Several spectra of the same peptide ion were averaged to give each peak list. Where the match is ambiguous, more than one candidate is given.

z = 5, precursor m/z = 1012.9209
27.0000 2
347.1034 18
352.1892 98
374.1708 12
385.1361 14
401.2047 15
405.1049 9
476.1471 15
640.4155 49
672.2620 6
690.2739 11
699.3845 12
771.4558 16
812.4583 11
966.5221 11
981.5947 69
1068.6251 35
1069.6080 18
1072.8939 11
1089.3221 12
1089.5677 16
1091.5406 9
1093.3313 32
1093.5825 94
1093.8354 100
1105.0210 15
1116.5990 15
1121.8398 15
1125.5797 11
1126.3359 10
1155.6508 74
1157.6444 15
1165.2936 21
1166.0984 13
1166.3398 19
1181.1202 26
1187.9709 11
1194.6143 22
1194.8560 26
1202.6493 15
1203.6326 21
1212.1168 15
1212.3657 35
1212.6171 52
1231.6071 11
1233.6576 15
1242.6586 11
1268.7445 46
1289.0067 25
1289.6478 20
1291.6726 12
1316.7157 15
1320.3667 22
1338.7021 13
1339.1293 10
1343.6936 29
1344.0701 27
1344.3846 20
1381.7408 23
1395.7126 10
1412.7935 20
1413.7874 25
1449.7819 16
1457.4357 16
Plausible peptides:
1) TLADC[Carbamidomethyl]EPMLASFYHATLLKHEN[Deamidated]LGSALSYMLANKLSSPIMPAIAIR [moderate]
2) TLADC[Carbamidomethyl]EPMLASFYHATLLKHENLGSALSYMLAN[Deamidated]KLSSPIMPAIAIR [very low]
The site of the modification is ambiguous.
Protein match: Serine acetyltransferase (cysE, P0A9D4); Location: 19-64; Organism: Escherichia coli
Fragment assignments for the leading candidate: 1155.65 = y11, 981.59 = y9, 640.42 = y6, 1268.74 = y12, 1068.63 = y10, 1344.07 = y37^3, 1381.74 = y38^3, 1320.37 = y36^3, 1344.38 = y37^3 M+1, 347.10 = int ADC[Carbamidomethyl], 771.46 = y7, 1449.78 = y27^2, 1202.65 = y23^2, 476.15 = int ADC[Carbamidomethyl]E, 401.20 = b4, 1316.72 = y25^2, 690.27 = b6, 1187.97 = y33^3, 405.10 = int DC[Carbamidomethyl]E, 672.26 = b6-H2O

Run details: The sample was sourced from Escherichia coli. Fragmentation method: HCD.